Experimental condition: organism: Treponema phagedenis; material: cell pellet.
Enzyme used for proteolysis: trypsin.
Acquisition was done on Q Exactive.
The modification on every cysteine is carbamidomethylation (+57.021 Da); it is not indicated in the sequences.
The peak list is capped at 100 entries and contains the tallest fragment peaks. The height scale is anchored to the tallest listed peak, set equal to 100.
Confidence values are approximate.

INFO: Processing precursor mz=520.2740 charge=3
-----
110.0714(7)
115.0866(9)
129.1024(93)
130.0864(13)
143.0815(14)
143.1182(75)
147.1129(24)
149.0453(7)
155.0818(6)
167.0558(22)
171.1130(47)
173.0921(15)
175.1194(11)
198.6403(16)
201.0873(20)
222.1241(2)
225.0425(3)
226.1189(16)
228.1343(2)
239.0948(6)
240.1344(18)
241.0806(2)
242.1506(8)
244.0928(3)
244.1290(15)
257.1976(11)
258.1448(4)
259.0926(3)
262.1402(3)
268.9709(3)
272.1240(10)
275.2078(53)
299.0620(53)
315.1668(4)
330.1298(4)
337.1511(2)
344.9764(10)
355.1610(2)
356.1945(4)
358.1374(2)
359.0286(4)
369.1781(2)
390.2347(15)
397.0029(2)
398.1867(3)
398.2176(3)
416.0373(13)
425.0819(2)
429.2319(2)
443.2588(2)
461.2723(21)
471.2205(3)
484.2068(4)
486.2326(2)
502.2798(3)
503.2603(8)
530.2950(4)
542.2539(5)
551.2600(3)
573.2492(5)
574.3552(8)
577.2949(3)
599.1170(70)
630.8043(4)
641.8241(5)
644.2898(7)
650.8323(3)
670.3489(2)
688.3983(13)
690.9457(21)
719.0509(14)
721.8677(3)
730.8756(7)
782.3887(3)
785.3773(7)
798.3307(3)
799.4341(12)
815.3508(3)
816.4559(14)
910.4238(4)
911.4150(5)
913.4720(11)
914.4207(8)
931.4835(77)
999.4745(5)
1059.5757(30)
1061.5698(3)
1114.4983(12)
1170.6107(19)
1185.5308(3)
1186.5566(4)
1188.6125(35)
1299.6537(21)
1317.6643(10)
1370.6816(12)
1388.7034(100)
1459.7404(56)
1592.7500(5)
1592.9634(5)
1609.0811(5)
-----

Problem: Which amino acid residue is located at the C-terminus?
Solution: Lysine, K.

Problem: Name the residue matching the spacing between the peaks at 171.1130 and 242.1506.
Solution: Difference 71.0376, in line with alanine (A) (residue mass 71.0371).

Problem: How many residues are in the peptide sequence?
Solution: A total of 14 residues.

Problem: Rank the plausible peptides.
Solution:
  VAAEEKDQNLADKK (firm, 99%)

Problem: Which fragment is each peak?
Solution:
- y1, 147.1129
- y2, 275.2078
- y3, 390.2347
- y4, 461.2723
- y5, 574.3552
- y6, 688.3983
- y7, 816.4559
- y8, 931.4835
- y9, 1059.5757
- y9^2, 530.2950
- y10, 1188.6125
- y11, 1317.6643
- y12, 1388.7034
- y13, 1459.7404
- b2, 171.1130
- b3, 242.1506
- y1-H2O, 129.1024
- y1-NH3, 130.0864
- y2-H2O, 257.1976
- y4-H2O, 443.2588
- y7-NH3, 799.4341
- y8-H2O, 913.4720
- y10-H2O, 1170.6107
- y11-H2O, 1299.6537
- y12-H2O, 1370.6816
- a2, 143.1182
- int(AA-CO), 115.0866
- int(AA), 143.0815
- int(AE-CO), 173.0921
- int(AE), 201.0873
- int(NL), 228.1343
- int(EK-H2O), 240.1344
- int(EE-H2O), 241.0806
- int(DQ), 244.0928
- int(KD), 244.1290
- int(EK), 258.1448
- int(EE), 259.0926
- int(AAE), 272.1240
- int(ADK), 315.1668
- int(AEE), 330.1298
- int(QNL), 356.1945
- int(DQN), 358.1374
- int(DQNL), 471.2205
- int(KDQN), 486.2326

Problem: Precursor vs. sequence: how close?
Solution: The error is +0.2 ppm relative to the theoretical m/z of 520.2739.

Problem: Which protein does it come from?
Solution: Lipoprotein (FUT82_08365, A0AAE6M7M4, Treponema phagedenis), residues 85 to 98.

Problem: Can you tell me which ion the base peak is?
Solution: The signal at m/z 1388.7034 corresponds to y12, namely the last 12 residues (AEEKDQNLADKK), charge 1+.

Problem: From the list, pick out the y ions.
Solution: y1, y2, y3, y4, y5, y6, y7, y8, y9, y10, y11, y12 and y13.